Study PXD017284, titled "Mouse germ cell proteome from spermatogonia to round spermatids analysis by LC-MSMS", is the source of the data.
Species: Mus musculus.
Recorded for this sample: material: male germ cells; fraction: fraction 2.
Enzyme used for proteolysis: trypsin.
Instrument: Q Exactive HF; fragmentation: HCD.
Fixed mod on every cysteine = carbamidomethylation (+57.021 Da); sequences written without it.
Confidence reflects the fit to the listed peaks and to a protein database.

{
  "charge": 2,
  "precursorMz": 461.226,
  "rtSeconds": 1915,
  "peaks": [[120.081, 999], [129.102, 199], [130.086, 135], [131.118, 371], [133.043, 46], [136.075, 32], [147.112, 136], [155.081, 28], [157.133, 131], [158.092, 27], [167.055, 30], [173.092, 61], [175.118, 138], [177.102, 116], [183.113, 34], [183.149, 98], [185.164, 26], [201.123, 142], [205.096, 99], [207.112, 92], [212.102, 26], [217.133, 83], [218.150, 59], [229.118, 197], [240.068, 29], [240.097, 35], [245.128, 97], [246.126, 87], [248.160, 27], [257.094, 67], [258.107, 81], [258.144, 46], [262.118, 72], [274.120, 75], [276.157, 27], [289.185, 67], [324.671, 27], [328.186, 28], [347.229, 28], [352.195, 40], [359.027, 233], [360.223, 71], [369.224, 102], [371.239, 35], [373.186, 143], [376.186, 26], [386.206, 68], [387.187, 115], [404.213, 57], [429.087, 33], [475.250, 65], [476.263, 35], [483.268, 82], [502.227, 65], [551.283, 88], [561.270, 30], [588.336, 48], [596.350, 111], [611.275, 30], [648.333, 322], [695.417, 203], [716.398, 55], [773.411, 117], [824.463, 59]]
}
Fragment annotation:
m/z 147.112: y1
m/z 276.157: y2
m/z 404.213: y3
m/z 551.283: y4
m/z 648.333: y5
m/z 324.671: y5²⁺
m/z 274.120: b2
m/z 129.102: y1-H2O
m/z 130.086: y1-NH3
m/z 258.144: y2-H2O
m/z 386.206: y3-H2O
m/z 387.187: y3-NH3
m/z 246.126: a2
m/z 373.186: internal PFQ
m/z 502.227: internal PFQE
m/z 120.081: imm(F)
m/z 133.043: imm(C(cam))
Potential peptides:
#1 LCPFQEK, probability 0.99
Modified residues: only the fixed ones | Chemical formula: C41H64N10O12S | Intensity explained: 42% | Backbone bonds with an ion: 5 of 6 | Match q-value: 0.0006 | Organism: Mus musculus | Measured neutral mass: 920.437 Da | Order not fixed by the main ion series: L1-C2